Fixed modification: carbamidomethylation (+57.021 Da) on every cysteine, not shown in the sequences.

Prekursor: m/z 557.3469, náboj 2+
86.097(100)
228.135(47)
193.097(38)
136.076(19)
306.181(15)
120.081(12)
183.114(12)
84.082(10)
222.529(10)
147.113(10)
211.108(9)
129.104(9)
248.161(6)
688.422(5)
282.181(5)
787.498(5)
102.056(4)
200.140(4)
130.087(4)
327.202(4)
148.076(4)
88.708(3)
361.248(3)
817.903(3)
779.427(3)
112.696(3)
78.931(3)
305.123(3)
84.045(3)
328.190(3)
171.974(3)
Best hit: LNVVDVLLTK
Match confidence: 0.99
Mods: none | Calculated mass: 1112.6805 Da | Precursor error: -1.1 ppm | Matched intensity: 61% | Bonds covered: 6 of 9 | Species: Sordaria macrospora | Order taken from the database: L1-N2, D5-L7
Peaks accounted for:
Imm-L/I	86.097
b2	228.135
Imm-K-NH3	84.082
y1	147.113
b2-NH3	211.108
y1-H2O	129.104
y2	248.161
y6	688.422
y7	787.498
a2	200.140
y1-NH3	130.087
b3	327.202
y3	361.248
DVL internal	328.190

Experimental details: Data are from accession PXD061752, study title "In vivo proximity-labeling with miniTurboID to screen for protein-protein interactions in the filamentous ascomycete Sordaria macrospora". This sample is of Sordaria macrospora origin. Sample details: material: mycelium, biotin affinity-enriched proteins; medium: Biomalt maize medium. The protein sample was treated with trypsin for digestion. The measurements were made on Q Exactive HF. The peak lists were processed by MaxQuant, which moves fragments of known charge to their 1+ m/z.